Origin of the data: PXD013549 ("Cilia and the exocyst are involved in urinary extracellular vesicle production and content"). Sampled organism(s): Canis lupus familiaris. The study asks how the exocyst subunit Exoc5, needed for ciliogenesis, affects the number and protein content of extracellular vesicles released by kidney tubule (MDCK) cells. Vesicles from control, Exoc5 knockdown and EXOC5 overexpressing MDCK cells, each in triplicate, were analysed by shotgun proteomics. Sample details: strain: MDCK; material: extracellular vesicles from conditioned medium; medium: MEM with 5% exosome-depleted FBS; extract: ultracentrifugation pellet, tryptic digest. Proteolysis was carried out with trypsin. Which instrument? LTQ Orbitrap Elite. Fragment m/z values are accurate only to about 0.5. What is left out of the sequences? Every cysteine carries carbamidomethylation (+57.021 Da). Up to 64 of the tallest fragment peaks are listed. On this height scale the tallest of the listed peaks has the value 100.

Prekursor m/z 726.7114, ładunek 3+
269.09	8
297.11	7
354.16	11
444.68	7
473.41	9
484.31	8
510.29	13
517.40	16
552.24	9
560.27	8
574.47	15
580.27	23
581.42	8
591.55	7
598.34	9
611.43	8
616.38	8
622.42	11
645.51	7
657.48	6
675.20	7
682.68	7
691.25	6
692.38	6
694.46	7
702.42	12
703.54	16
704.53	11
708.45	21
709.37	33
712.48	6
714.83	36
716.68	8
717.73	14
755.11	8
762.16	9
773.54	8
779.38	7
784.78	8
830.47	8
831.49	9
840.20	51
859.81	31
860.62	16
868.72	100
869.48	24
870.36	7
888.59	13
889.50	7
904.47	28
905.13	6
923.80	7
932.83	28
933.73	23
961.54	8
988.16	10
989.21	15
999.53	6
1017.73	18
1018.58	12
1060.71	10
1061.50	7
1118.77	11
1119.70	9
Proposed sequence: unassigned
Observed mass: 2177.112 Da